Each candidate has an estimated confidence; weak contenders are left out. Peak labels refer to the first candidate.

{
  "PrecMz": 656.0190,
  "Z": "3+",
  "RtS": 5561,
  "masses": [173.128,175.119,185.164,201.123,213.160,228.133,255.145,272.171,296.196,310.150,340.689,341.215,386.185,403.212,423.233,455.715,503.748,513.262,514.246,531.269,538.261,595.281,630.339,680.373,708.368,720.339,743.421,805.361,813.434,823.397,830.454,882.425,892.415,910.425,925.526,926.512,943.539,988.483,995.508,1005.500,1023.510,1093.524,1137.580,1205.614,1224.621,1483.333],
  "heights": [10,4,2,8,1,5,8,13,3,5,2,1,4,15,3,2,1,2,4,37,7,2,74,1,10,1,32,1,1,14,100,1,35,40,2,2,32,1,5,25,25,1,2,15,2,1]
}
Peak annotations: 175.119 (y1 +R); 272.171 (y2 +P); 403.212 (y3 +M); 531.269 (y4 +Q); 630.339 (y5 +V); 743.421 (y6 +I); 830.454 (y7 +S); 943.539 (y8 +L); 310.150 (b3 +ATH); 423.233 (b4 +L); 538.261 (b5 +D); 595.281 (b6 +G); 708.368 (b7 +L); 823.397 (b8 +D); 910.425 (b9 +S); 455.715 (b9++); 1023.510 (b10 +L); 255.145 (y2-NH3); 386.185 (y3-NH3); 513.262 (y4-H2O); 514.246 (y4-NH3); 813.434 (y7-NH3); 925.526 (y8-H2O); 926.512 (y8-NH3); 892.415 (b9-H2O); 1005.500 (b10-H2O); 1205.614 (b12-H2O); 680.373 (a7); 882.425 (a9); 995.508 (a10); 173.128 (int(SL-CO)); 185.164 (int(IV-CO)); 201.123 (int(SL)); 213.160 (int(IV)); 228.133 (int(VQ))
First choice: ATHLDGLDSLLSIVQMPR (prob. 99%)
Monoisotopic mass: 1965.0353 Da | Intensity explained: 97% | Protein's organism: Sordaria macrospora | Neutral mass: 1965.035 Da

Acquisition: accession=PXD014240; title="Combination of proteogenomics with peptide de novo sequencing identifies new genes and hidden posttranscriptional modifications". Source organism: Sordaria macrospora. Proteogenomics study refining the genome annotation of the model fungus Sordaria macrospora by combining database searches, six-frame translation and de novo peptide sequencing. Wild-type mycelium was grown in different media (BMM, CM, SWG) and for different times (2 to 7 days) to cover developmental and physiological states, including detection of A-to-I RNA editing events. Conditions of this sample: strain: R19027 (wild type); genotype: wild type; genome: PRJNA391581; material: mycelium; time: 7 days; medium: BMM liquid medium; method: trypsin digestion, pH 8. The proteins underwent trypsin digestion.